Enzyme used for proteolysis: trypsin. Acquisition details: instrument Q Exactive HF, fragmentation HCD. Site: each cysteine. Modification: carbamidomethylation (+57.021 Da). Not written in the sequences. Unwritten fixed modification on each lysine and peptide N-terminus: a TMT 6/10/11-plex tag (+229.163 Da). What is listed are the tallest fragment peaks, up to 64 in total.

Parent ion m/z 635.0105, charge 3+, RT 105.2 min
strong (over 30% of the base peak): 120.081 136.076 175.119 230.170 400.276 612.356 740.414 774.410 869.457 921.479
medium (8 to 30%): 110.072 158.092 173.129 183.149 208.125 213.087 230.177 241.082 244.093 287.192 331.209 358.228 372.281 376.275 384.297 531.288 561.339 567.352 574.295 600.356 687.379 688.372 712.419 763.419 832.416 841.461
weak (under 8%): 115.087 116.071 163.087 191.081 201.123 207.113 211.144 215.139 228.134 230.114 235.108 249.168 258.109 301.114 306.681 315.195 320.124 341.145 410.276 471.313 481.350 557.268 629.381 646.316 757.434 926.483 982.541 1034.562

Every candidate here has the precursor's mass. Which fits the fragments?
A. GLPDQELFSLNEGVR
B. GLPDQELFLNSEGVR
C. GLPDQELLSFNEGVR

Choose A, GLPDQELFSLNEGVR.

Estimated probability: 99%
Peak annotations: 175.12 -> y1+, 331.21 -> y3+, 574.30 -> y5+, 687.38 -> y6+, 774.41 -> y7+, 921.48 -> y8+, 1034.56 -> y9+, 287.19 -> b1+, 400.28 -> b2+, 612.36 -> b4+, 740.41 -> b5+, 869.46 -> b6+, 982.54 -> b7+, 158.09 -> y1-NH3+, 557.27 -> y5-NH3+, 372.28 -> a2+, 712.42 -> a5+, 841.46 -> a6+, 173.13 -> internal-SL-CO, 183.15 -> internal-LP-CO, 201.12 -> internal-SL, 207.11 -> internal-FS-CO, 211.14 -> internal-LP, 213.09 -> internal-PD, 228.13 -> internal-LN, 230.11 -> internal-QE-CO, 235.11 -> internal-FS, 244.09 -> internal-DQ, 258.11 -> internal-QE, 301.11 -> internal-NEG, 341.15 -> internal-PDQ, 120.08 -> immonium F, 230.17 -> cleaved tag
Further peaks fit a co-eluting peptide: QIEYYFSVDNLER (3+, m/z 635.66): 471.31 -> b2+, 531.29 -> y4+, 600.36 -> b3+, 646.32 -> y5+, 763.42 -> b4+, 832.42 -> y7+, 926.48 -> b5+